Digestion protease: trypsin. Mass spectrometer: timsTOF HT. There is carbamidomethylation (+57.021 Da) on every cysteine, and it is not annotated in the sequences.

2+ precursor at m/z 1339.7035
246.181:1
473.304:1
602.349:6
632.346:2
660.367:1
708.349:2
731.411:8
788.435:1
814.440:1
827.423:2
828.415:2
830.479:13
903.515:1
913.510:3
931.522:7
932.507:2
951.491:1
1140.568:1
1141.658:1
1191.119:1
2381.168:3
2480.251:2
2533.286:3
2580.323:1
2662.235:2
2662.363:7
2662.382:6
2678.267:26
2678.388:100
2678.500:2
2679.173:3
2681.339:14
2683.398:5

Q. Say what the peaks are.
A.
246.181 → y2 +VK
473.304 → y4 +NL
602.349 → y5 +E
788.435 → y6 +W
951.491 → y7 +Y
1140.568 → y21++
2381.168 → y22 +T
2480.251 → y23 +V
660.367 → b7
731.411 → b8 +A
830.479 → b9 +V
931.522 → b10 +T
1141.658 → b12 +PI
913.510 → b10-H2O
2678.388 → p

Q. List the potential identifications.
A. {"VVVTGFGAVTPIGNNATEYWENLVK": "99%"}

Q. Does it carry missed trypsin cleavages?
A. The peptide contains none.

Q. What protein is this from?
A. 3-oxoacyl-[acyl-carrier-protein] synthase 2 (fabF, A0A3M7L5S0), residues 6 to 30.